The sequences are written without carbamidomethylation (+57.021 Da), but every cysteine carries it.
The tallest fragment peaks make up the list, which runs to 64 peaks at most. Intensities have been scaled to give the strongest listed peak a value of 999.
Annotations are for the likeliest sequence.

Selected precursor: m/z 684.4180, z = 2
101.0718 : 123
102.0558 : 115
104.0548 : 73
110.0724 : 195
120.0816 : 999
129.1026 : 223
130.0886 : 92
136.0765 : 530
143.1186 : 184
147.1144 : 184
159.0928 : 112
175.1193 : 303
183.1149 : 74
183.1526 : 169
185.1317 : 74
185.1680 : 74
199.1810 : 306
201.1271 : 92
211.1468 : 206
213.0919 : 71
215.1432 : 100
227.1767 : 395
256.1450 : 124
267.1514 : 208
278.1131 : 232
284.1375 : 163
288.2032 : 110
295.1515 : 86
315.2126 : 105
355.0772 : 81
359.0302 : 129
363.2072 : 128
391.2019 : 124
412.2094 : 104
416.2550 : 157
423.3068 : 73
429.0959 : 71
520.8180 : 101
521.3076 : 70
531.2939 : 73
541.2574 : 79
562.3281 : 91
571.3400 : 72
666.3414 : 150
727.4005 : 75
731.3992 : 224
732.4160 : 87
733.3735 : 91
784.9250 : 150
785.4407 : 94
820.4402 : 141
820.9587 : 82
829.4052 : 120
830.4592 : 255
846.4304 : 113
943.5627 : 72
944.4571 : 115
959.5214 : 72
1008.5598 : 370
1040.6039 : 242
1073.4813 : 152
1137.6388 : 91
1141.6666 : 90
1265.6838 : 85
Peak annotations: nothing assigned
Top candidate: no reliable match
Precursor neutral mass: 1366.821 Da

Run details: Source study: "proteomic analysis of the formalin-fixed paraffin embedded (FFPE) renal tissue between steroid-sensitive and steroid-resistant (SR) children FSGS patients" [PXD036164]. The sample was taken from Homo sapiens. Conditions of this sample: material: kidney biopsy, formalin-fixed paraffin-embedded; clinical group: focal segmental glomerulosclerosis (children). Digest: trypsin. Spectra were acquired by HCD fragmentation; the instrument was Q Exactive HF.